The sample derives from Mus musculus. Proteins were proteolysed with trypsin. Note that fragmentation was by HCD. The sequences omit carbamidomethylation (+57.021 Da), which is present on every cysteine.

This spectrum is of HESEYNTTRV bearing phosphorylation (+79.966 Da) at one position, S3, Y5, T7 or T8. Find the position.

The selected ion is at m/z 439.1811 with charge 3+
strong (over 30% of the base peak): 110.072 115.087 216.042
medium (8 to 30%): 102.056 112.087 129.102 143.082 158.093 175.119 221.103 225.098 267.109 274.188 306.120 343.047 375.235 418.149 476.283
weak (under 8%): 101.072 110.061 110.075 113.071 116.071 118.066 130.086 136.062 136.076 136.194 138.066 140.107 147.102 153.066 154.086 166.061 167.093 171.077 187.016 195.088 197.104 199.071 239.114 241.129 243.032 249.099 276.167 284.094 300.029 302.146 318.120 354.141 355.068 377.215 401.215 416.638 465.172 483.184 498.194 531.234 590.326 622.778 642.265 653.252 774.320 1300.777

b(3) at 354.141 and b(4) at 483.184 will fit Y5 but will not fit S3. Y5, not T7, is consistent with y(4) at 476.283 and y(5) at 590.326. The site that agrees with y(3) at 375.235, y(4) at 476.283 and y(5) at 590.326 is Y5 and not T8. Position of the modification: Y5. Written out: HESEY[+79.9663]NTTRV.

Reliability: confident, 99%
Peak labels: 102.06: immonium E, 110.07: immonium H, 112.09: immonium R-NH3, 136.08: immonium Y, 216.04: immonium Y(ph), 239.11: a(2), 249.10: b(2)-H2O, 267.11: b(2), 274.19: y(2), 354.14: b(3), 375.24: y(3), 465.17: b(4)-H2O, 476.28: y(4), 483.18: b(4), 590.33: y(5)